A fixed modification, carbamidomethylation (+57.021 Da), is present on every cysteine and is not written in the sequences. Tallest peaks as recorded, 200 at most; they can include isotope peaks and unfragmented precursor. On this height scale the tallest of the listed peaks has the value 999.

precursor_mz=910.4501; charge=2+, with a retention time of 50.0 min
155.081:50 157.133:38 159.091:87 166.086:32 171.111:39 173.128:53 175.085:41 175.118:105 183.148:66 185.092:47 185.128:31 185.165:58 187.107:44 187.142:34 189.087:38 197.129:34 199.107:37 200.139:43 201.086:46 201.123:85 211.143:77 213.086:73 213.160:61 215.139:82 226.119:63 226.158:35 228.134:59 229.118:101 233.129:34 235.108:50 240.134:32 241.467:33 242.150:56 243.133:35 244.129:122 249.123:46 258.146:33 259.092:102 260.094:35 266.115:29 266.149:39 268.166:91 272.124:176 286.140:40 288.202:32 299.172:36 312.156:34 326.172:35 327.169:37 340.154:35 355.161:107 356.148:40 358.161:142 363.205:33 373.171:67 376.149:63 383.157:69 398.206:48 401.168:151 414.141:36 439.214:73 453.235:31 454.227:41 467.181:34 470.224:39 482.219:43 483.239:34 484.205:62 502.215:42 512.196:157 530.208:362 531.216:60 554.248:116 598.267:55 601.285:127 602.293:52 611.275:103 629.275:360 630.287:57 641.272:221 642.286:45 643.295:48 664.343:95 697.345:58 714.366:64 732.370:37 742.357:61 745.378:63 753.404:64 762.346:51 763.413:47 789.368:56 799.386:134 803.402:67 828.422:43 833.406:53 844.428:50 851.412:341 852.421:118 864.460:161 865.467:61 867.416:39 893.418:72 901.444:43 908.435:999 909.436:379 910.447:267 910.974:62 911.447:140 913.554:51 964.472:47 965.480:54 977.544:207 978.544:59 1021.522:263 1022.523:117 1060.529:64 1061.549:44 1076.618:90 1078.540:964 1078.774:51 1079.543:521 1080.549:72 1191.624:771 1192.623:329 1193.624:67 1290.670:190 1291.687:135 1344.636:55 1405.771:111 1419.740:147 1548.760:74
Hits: {"N[Deamidated]GVEEVLGLGPLSDYEK": "almost certain"}
PTMs: deamidation on N1; Elemental formula: C80H126N18O30; Calculated monoisotopic mass: 1818.8887 Da; Precursor mass error: -1.7 ppm; Backbone bonds with an ion: 11 of 16; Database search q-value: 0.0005; Residues the ladder does not order: N1-V3, P11-L12, Y15-K17
Marked peaks:
155.08 int(GP)
171.11 int(LG)
173.13 int(LS-CO)
183.15 int(PL-CO)
185.17 int(VL-CO)
201.12 int(LS)
211.14 int(PL)
213.16 int(VL)
228.13 int(GLG)
229.12 int(VE)
244.13 a3
258.15 y2-H2O
259.09 int(EE)
260.09 int(EE) 13C
268.17 int(LGP)
272.12 b3
286.14 int(GVE)
358.16 int(VEE)
373.17 a4
383.16 b4-H2O
401.17 b4
439.21 y3
502.22 a5
512.20 b5-H2O
530.21 b5
531.22 b5 13C
554.25 y4
601.29 a6
602.29 a6 13C
611.28 b6-H2O
629.28 b6
641.27 y5
714.37 a7
742.36 b7
799.39 b8
833.41 y7-H2O
844.43 y16-NH3++
851.41 y7
852.42 y7 13C
901.44 precursor-H2O++
908.44 y8
909.44 y8 13C
910.45 precursor++
1021.52 y9
1022.52 y9 13C
1060.53 y10-H2O
1078.54 y10
1079.54 y10 13C
1080.55 y10 13C2
1191.62 y11
1192.62 y11 13C
1193.62 y11 13C2
1290.67 y12
1419.74 y13
1548.76 y14

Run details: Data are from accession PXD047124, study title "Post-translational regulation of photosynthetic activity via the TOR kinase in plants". This one is from Nicotiana benthamiana. Agroinfiltrated leaves; biotin-labelled proteins enriched on streptavidin beads, or GFP-fusions immunoprecipitated with anti-GFP nanobody beads; on-bead or S-trap trypsin digestion; C18 nanoLC, Q Exactive Plus positive mode, top-10 DDA. Enzyme: trypsin. Ion dissociation was performed by HCD.